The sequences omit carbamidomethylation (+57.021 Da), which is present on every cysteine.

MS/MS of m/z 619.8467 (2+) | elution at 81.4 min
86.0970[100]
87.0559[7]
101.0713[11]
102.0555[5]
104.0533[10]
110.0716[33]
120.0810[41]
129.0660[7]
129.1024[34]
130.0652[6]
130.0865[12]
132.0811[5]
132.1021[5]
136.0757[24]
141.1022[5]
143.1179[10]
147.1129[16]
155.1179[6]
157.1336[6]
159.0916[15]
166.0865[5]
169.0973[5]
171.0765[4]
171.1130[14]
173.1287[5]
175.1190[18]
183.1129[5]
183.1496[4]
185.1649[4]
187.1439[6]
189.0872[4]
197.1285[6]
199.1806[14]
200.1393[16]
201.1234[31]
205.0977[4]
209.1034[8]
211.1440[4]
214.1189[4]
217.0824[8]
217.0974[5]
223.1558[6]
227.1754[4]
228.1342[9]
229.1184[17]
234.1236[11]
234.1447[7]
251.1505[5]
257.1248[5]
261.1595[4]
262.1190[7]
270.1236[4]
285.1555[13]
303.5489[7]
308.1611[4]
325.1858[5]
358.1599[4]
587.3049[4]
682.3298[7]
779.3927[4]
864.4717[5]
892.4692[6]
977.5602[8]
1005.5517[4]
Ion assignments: 147.1129 y1 +K; 234.1447 y2 +S; 682.3298 b5; 892.4692 b7 +PL; 1005.5517 b8 +I; 129.1024 y1-H2O; 130.0865 y1-NH3; 270.1236 a2; 864.4717 a7; 977.5602 a8; 86.0970 imm L/I; 101.0713 imm Q; 159.0916 imm W
Call: [Gln->pyro-Glu]-QWIDRPLISK (very high, 99%)
Modified residues: cyclisation to pyroglutamate on the N-terminus; Share of listed intensity explained: 34%

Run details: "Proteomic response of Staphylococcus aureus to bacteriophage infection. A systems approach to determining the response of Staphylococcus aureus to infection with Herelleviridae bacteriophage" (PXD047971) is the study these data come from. Species of origin: Staphylococcus aureus. Sample conditions: strain: SA191REV (sequence type 239); material: cells; medium: LB. The protease here was trypsin. Measured on Q Exactive HF.